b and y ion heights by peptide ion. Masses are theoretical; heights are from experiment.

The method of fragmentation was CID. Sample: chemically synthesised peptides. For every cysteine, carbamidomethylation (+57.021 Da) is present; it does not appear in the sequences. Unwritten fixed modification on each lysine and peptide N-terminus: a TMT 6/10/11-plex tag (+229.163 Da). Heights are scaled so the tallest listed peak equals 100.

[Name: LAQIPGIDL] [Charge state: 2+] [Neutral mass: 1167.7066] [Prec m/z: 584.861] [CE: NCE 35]
MZ	norm. int.	label
655.434	100	b4
514.287	88	y5
922.592	19	b7
247.129	8	y2
809.508	4	b6
542.350	3	b3
627.371	2	y6
1037.619	2	b8

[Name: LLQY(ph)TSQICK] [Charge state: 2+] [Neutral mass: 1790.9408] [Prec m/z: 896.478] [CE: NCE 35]
MZ	norm. int.	label
864.481	100	y5
536.306	95	y2
1256.649	70	b8
1449.701	70	y9
343.254	65	b1
456.338	59	b2
965.529	59	y6
649.390	56	y3
376.276	51	y1
584.397	50	b3
1208.558	45	y7
827.427	41	b4
1143.565	39	b7
777.449	30	y4
1416.680	27	b9
928.474	22	b5
1336.617	14	y8
1015.506	8	b6
668.812	4	y8++
725.354	4	y9++
604.783	1	y7++

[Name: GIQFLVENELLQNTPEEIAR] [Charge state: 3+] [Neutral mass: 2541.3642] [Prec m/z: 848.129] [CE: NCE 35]
MZ	norm. int.	label
714.378	100	y6
815.426	43	y7
887.555	30	b6
929.469	29	y8
1057.527	20	y9
788.487	14	b5
1016.598	12	b7
359.240	11	y3
488.283	11	y4
828.415	11	y14++
1170.611	11	y10
585.809	9	y10++
1259.683	9	b9
1372.767	9	b10
1485.851	9	b11
529.267	7	y9++
1130.641	7	b8
246.156	5	y2
617.325	5	y5
1613.910	5	b12
400.276	4	b2
528.334	4	b3
675.403	4	b4
763.894	4	y13++
1727.953	4	b13
1829.001	4	b14
642.351	2	y11++
1283.695	2	y11

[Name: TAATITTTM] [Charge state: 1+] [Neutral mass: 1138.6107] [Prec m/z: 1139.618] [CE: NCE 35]
MZ	norm. int.	label
687.424	100	b5
788.472	84	b6
574.340	78	b4
889.519	54	b7
990.567	52	b8
473.292	39	b3
402.255	19	b2
331.218	5	b1
809.407	1	y8

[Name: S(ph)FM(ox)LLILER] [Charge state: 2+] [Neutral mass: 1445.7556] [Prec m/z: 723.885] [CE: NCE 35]
MZ	norm. int.	label
643.414	100	y5
417.246	4	y3
530.330	4	y4
917.440	4	b5
1030.525	4	b6
1050.602	4	y8
397.169	3	b1
756.498	3	y6
1272.651	2	b8
804.356	1	b4
1143.609	1	b7

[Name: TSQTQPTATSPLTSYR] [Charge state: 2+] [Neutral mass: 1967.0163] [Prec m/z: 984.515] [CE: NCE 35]
MZ	norm. int.	label
1193.616	100	y11
775.415	73	b5
647.356	21	b4
1422.722	19	y13
736.399	18	y6
546.308	17	b3
823.431	15	y7
1232.632	15	b10
1321.675	14	y12
924.479	13	y8
1637.813	13	y15
1145.600	12	b9
1044.552	11	b8
995.516	9	y9
418.250	7	b2
331.218	5	b1
1096.563	5	y10
1442.769	5	b12
1550.781	5	y14
1793.912	5	b15
973.515	4	b7
425.214	3	y3
526.262	3	y4
872.468	3	b6
1543.817	3	b13
1630.849	2	b14
338.182	1	y2

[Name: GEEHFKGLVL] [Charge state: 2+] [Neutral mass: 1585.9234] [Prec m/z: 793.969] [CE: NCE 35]
MZ	norm. int.	label
728.422	100	b9++
678.887	90	b8++
622.345	24	b7++
593.835	23	b6++
545.277	11	b3
1042.661	10	y7
682.336	8	b4
758.534	7	y5
905.602	7	y6
416.234	6	b2
829.404	5	b5
1171.704	4	y8
650.877	2	y9++
1300.746	2	y9

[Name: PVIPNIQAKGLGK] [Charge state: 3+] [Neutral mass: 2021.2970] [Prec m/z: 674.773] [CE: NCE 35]
MZ	norm. int.	label
742.472	100	y10++
539.375	52	b3
710.458	32	b9++
799.014	31	y11++
426.291	28	b2
603.403	24	y4
795.511	21	b11++
516.352	17	y6++
433.297	15	y2
580.382	11	y7++
636.924	11	y8++
750.471	10	b5
738.969	8	b10++
848.548	8	y12++
376.276	7	y1
480.834	6	y5++
960.661	6	y5
1483.936	6	y10
824.022	5	b12++
991.614	5	b7
1031.698	5	y6
546.381	4	y3
693.945	4	y9++
863.555	4	b6
1062.651	2	b8
1159.756	2	y7
1386.883	1	y9

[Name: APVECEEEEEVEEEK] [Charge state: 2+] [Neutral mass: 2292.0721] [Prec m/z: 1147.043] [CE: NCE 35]
MZ	norm. int.	label
1992.879	100	y14
763.404	75	y4
862.472	68	y5
634.361	62	y3
991.515	58	y6
1431.615	58	b10
1120.557	57	y7
1667.716	54	y11
996.943	52	y14++
1302.572	48	b9
1044.487	47	b7
1249.600	45	y8
1378.642	43	y9
1659.726	42	b12
505.318	40	y2
626.371	40	b4
915.444	39	b6
1173.530	39	b8
376.276	36	y1
1530.683	35	b11
1788.768	28	b13
1507.685	25	y10
1917.811	24	b14
1796.758	19	y12
497.328	15	b3
786.402	13	b5
1895.827	6	y13
398.260	5	b2
689.825	3	y9++
834.361	2	y11++
898.883	2	y12++
625.303	1	y8++